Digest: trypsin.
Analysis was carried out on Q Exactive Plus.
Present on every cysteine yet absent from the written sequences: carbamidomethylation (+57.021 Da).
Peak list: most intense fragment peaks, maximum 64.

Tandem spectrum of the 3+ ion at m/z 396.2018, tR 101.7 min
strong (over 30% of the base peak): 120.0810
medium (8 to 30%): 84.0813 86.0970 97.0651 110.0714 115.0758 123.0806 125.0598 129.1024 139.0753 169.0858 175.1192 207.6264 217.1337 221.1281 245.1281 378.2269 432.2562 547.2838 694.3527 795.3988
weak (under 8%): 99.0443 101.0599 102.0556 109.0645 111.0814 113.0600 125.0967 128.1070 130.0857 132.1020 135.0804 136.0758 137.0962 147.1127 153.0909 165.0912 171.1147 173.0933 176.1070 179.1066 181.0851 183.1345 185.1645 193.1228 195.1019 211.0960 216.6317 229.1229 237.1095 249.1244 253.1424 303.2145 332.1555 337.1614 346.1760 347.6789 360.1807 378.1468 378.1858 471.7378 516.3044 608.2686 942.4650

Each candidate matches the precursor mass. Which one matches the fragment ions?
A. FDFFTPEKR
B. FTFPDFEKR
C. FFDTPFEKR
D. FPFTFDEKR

FPFTFDEKR, labeled D.

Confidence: near certain, 99%
Peak labels:
  120.0810 imm F
  217.1337 a2
  795.3988 y6
  175.1192 y1
  207.6264 y3-H2O 2+
  432.2562 y3
  694.3527 y5
  84.0813 imm K-NH3
  245.1281 b2
  547.2838 y4
  221.1281 internal-FT-CO
  303.2145 y2
  249.1244 internal-FT
  102.0556 imm E
  216.6317 y3 2+
  346.1760 internal-PFT
  942.4650 y7
  608.2686 internal-PFTFD
  347.6789 y5 2+
  471.7378 y7 2+